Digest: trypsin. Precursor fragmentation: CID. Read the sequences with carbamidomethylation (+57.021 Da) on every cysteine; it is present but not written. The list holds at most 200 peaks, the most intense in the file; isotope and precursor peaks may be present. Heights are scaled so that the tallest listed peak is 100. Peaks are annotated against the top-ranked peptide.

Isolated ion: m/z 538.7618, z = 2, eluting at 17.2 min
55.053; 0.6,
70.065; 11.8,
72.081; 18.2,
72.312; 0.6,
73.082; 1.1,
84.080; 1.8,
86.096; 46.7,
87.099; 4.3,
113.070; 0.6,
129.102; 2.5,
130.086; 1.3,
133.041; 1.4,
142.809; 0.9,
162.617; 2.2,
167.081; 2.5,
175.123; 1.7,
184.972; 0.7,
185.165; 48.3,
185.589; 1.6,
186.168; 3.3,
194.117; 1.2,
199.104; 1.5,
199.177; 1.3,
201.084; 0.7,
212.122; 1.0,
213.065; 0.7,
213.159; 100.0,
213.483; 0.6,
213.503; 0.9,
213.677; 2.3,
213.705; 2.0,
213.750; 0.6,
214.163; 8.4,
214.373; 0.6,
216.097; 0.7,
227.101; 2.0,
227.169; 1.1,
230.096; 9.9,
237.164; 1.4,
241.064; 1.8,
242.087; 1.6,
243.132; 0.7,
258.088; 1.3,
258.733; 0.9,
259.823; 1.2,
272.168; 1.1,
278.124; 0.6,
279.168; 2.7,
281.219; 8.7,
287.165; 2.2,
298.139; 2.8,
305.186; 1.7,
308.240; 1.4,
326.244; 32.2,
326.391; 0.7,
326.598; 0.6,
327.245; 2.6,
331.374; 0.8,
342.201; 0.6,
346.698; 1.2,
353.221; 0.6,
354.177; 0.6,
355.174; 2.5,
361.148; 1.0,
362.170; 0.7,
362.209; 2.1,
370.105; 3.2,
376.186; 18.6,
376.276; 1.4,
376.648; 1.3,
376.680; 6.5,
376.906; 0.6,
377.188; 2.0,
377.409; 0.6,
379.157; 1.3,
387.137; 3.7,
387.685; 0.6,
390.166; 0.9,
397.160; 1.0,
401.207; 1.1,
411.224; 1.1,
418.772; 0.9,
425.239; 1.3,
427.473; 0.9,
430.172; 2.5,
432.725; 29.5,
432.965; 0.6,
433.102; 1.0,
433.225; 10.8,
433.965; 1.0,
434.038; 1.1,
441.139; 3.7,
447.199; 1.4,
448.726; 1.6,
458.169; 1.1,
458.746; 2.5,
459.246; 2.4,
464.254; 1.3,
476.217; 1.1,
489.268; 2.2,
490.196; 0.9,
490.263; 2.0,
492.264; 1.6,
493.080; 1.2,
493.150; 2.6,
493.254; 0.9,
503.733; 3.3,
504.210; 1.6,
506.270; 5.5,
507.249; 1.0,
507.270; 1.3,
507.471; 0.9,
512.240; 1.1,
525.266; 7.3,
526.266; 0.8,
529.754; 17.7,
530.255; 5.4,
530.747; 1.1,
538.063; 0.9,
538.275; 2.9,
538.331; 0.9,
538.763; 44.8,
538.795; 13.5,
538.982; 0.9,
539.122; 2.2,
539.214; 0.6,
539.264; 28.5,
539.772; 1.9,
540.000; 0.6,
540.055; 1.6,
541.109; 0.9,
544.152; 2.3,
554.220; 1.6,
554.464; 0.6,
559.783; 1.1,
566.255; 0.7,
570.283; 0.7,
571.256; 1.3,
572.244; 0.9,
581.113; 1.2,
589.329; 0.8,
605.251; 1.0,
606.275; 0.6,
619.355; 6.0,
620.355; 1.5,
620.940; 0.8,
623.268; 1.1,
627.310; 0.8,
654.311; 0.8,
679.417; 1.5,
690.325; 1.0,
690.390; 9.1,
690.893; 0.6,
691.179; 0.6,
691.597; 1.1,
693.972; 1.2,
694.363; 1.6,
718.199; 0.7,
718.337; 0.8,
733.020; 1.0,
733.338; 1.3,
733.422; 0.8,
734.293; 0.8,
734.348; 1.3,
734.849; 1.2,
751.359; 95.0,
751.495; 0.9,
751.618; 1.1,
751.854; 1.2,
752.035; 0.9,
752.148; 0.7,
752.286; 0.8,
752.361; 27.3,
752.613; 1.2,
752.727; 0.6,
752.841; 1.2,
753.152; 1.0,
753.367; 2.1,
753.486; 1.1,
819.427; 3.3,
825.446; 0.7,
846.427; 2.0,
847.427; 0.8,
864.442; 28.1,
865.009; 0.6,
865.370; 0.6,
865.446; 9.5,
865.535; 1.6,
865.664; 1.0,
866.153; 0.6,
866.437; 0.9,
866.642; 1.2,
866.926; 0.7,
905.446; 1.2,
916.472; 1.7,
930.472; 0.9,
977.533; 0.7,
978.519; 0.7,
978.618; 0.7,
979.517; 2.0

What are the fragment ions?
70.065 is imm(P) | 86.096 is imm(L/I) | 87.099 is imm(L/I) M+1 | 133.041 is a1+ | 230.096 is a2+ | 258.088 is b2+ | 272.168 is y2+ | 387.137 is b3+ | 401.207 is y7-H2O++ | 430.172 is a4+ | 458.169 is b4+ | 458.746 is y8++ | 459.246 is y8++ M+1 | 506.270 is y4+ | 507.270 is y4+ M+1 | 529.754 is prec-H2O++ | 530.255 is prec-H2O++ M+1 | 538.763 is prec++ | 571.256 is b5+ | 619.355 is y5+ | 620.355 is y5+ M+1 | 690.390 is y6+ | 819.427 is y7+ | 916.472 is y8+

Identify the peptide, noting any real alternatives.
CPEALFSPR
Posterior probability: 99%

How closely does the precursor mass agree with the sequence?
Calc. m/z 538.7633, error -2.8 ppm.